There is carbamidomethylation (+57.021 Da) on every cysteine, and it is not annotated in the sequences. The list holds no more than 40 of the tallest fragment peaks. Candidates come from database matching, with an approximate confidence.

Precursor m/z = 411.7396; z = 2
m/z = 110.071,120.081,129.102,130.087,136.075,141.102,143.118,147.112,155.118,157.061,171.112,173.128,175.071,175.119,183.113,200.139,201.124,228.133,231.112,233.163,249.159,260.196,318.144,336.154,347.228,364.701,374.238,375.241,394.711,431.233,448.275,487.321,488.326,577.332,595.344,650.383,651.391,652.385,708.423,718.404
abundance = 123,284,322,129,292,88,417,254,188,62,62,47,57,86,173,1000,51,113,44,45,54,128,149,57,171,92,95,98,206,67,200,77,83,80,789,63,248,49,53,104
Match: NIFTSLK
Posterior probability: 0.99
Modified residues: none; Elemental formula: C38H63N9O11; Calculated mass: 821.4647 Da; Precursor error: -0.1 ppm; Intensity explained: 60%; Backbone bonds with an ion: 6 of 6; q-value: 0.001; Neutral mass: 821.465 Da; Order taken from the database: none
Assignments:
F immonium: 120.081
y1-H2O: 129.102
y1-NH3: 130.087
y1: 147.112
int. SL-CO: 173.128
int. SL-H2O: 183.113
a2: 200.139
int. SL: 201.124
b2: 228.133
y2: 260.196
int. FTS-H2O: 318.144
int. FTS: 336.154
y3: 347.228
y4: 448.275
y5-H2O: 577.332
y5: 595.344
y6: 708.423

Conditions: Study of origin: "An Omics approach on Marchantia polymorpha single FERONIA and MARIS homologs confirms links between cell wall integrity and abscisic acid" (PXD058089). The sample was obtained from Marchantia polymorpha. Recorded for this sample: run type: fraction series; material: thallus with rhizoids; pooled conditions: Tak-1, Tak-2, Mpfer-1, Mpmri-1; extract: strong cation exchange fractionation; fraction: SCX fraction 8. Proteins were cut into peptides with trypsin. MS/MS on Q Exactive Plus, fragmentation by HCD.